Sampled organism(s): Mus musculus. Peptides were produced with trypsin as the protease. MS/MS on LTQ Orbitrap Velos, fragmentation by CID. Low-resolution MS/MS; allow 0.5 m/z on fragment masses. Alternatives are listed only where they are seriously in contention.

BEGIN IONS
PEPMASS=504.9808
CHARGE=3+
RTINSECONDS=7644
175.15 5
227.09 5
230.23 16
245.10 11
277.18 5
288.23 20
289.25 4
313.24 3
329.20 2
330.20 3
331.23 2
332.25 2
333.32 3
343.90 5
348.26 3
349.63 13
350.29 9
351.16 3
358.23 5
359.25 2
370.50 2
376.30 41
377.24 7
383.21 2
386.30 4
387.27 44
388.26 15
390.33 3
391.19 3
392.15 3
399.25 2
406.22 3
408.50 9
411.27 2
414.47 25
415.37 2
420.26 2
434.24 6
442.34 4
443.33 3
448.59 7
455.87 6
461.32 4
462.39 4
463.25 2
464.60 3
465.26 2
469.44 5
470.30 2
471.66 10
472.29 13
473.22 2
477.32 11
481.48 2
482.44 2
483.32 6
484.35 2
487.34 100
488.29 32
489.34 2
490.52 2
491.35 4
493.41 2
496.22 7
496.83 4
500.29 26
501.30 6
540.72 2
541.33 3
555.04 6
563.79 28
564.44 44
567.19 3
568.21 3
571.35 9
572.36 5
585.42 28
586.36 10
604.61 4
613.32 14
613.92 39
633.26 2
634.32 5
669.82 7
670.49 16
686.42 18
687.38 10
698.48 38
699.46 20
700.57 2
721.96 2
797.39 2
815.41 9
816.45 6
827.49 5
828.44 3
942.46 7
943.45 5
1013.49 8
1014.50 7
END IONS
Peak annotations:
175.15 y1 +R
288.23 y2 +L
387.27 y3 +V
500.29 y4 +L
571.35 y5 +A
686.42 y6 +D
815.41 y7 +E
408.50 y7^2
472.29 b2 +[TMT6plex]-IE
585.42 b3 +L
698.48 b4 +L
827.49 b5 +E
414.47 b5^2
942.46 b6 +D
471.66 b6^2
1013.49 b7 +A
563.79 b8^2 +L
613.32 b9^2 +V
483.32 y4-17
388.26 y3 iso1
473.22 b2 iso1
484.35 y4-17 iso1
501.30 y4 iso1
586.36 b3 iso1
687.38 y6 iso1
699.46 b4 iso1
816.45 y7 iso1
828.44 b5 iso1
943.45 b6 iso1
Best candidate: [TMT6plex]-IELLEDALVLR
Chance of being right: 0.99
Modified residues: a TMT 6/10/11-plex tag on the N-terminus
Monoisotopic mass: 1511.9126 Da
Error: +5.3 ppm
Explained intensity: 43%
Bond coverage: 9 of 10